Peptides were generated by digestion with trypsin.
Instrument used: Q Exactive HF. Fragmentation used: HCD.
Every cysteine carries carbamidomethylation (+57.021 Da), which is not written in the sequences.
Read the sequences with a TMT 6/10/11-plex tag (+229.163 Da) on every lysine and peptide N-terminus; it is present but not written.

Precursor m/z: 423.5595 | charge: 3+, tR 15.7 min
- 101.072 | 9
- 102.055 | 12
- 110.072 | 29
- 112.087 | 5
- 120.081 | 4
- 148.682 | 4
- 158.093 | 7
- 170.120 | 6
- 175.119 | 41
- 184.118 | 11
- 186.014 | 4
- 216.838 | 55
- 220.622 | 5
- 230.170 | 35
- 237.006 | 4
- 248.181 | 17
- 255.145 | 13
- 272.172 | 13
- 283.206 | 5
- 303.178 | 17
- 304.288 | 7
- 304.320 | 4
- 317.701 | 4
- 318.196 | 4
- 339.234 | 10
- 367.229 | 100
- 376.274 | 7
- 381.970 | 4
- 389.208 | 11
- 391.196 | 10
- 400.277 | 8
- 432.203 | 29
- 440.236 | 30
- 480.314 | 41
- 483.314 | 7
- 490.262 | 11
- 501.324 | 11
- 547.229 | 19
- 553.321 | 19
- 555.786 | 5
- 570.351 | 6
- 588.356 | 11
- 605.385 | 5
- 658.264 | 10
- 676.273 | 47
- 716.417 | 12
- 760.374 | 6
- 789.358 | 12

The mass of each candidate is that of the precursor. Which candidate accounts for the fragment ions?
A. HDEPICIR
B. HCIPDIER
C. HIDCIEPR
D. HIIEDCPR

Candidate D, HIIEDCPR.

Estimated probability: 0.99
Fragment ions: y1 +R = 175.119 | y2 +P = 272.172 | y3 +C = 432.203 | y4 +D = 547.229 | y5 +E = 676.273 | y6 +I = 789.358 | b1 +H = 367.229 | b1^2 = 184.118 | b2 +I = 480.314 | y1-17 = 158.093 | y2-17 = 255.145 | y5-18 = 658.264 | a1 = 339.234 | immonium E = 102.055 | immonium H = 110.072 | immonium R-17 = 112.087 | whole tag = 230.170